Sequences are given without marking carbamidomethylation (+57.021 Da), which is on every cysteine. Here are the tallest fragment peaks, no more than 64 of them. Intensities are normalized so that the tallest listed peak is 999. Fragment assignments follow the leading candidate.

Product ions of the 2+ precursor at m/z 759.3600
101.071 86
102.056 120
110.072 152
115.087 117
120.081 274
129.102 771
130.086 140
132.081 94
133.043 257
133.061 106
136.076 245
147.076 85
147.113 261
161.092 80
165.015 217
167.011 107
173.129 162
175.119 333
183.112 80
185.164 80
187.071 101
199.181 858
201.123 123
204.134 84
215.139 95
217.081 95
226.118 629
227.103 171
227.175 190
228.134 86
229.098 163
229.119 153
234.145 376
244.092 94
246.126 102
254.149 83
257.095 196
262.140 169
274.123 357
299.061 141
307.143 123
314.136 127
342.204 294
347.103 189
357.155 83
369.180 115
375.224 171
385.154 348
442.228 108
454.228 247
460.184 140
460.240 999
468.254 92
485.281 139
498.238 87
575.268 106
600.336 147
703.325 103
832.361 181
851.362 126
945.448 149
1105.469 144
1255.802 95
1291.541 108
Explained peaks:
101.07,imm(Q)
102.06,imm(E)
129.10,y1-H2O
130.09,y1-NH3
133.04,imm(C(cam))
147.11,y1
199.18,a2
227.18,b2
234.15,y2
314.14,internal PES
342.20,b3
347.10,internal DAC
442.23,y4-H2O
460.18,internal LDAC
460.24,y4
575.27,y5
703.33,y6
832.36,y7
945.45,y8
1105.47,y9
1291.54,y11
First choice: ILDACLEQDPESK, secure, 99%
Molecular formula: C63H104N16O25S
Monoisotopic mass: 1516.7079 Da
Precursor mass error: -1.6 ppm
Share of listed intensity explained: 46%
Cleavages seen: 10 of 12
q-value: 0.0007
Cleavage: one end was not made by the enzyme
Order not fixed by the main ion series: P10-E11

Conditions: This sample is of Arabidopsis thaliana origin. Immunoprecipitation-mass spectrometry was used to identify proteins interacting with the receptor-like kinase FERONIA in Arabidopsis, using FER-GFP transgenic plants. A control pull-down was compared with FER-GFP pull-downs at 0 h and 6 h. Bead-bound IP proteins denatured in GdmCl, filter-aided (10 kDa) trypsin digestion, C18 StageTip desalting; nano-LC C18 90 min gradient on Q Exactive Plus, top-20 DDA HCD. Recorded for this sample: genotype: FER-GFP transgenic; treatment: FER-GFP pull-down. Protease for the digest: trypsin. Measured on Q Exactive Plus (HCD).